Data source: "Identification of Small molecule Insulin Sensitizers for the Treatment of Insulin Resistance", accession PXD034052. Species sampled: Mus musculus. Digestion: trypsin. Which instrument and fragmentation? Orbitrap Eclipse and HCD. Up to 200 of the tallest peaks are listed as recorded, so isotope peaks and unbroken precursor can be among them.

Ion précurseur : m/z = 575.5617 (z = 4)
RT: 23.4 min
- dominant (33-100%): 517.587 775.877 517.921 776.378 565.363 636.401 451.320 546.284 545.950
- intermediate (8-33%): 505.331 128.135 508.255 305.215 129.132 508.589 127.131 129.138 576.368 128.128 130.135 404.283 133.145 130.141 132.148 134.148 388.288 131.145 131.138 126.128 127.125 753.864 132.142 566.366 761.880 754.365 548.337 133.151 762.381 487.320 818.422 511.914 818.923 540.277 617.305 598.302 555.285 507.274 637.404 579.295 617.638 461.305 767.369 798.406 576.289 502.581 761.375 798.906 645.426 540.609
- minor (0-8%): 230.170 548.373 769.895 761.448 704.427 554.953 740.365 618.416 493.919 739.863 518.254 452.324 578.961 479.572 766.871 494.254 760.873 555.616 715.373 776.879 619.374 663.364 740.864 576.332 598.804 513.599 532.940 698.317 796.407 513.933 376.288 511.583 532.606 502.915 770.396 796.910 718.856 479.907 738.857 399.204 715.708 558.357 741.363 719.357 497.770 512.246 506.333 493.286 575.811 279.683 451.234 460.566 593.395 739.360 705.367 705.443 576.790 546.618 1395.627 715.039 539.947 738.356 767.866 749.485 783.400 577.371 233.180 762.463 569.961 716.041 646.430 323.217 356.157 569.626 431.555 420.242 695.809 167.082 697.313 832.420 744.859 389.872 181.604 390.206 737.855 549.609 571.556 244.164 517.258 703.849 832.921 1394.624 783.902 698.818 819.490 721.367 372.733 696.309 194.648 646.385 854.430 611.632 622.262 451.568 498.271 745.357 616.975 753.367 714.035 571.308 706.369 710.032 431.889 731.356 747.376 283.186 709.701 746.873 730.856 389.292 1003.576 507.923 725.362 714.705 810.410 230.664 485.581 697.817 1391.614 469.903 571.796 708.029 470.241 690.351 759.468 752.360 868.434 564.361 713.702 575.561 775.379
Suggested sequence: [TMTpro]-VTAQGPGLEPSGNIANK[TMTpro] plus a calcium ion in place of two protons (+37.947 Da), site not determined
ID confidence: probable, 90%
Protein's organism: Mus musculus
Observed mass: 2298.218 Da
Peak identities: 126.128 -> reporter ion, 127.125 -> reporter ion, 127.131 -> reporter ion, 128.128 -> reporter ion, 128.135 -> reporter ion, 129.132 -> reporter ion, 129.138 -> reporter ion, 130.135 -> reporter ion, 130.141 -> reporter ion, 131.138 -> reporter ion, 131.145 -> reporter ion, 132.142 -> reporter ion, 132.148 -> reporter ion, 133.145 -> reporter ion, 133.151 -> reporter ion, 134.148 -> reporter ion, 283.186 -> y2(2+), 305.215 -> intact tag, 356.157 -> int. PSGN, 376.288 -> a1, 404.283 -> b1, 451.320 -> y1, 452.324 -> y1 13C, 487.320 -> b2-H2O, 505.331 -> b2, 506.333 -> b2 13C, 540.277 -> int. PSGNIA, 548.337 -> y2-NH3, 548.373 -> a3, 558.357 -> b3-H2O, 565.363 -> y2, 566.366 -> y2 13C, 571.308 -> precursor-NH3(4+), 571.556 -> precursor-NH3(4+) 13C, 575.561 -> precursor(4+), 575.811 -> precursor(4+) 13C, 619.374 -> y3-NH3, 636.401 -> y3, 637.404 -> y3 13C, 704.427 -> b4, 721.367 -> y11(2+), 749.485 -> y4, 761.375 -> y12-NH3(2+), 761.448 -> b5, 761.880 -> y12-NH3(2+) 13C, 762.381 -> y12-NH3(2+) 13C2, 769.895 -> y12(2+), 770.396 -> y12(2+) 13C, 798.406 -> y13(2+), 798.906 -> y13(2+) 13C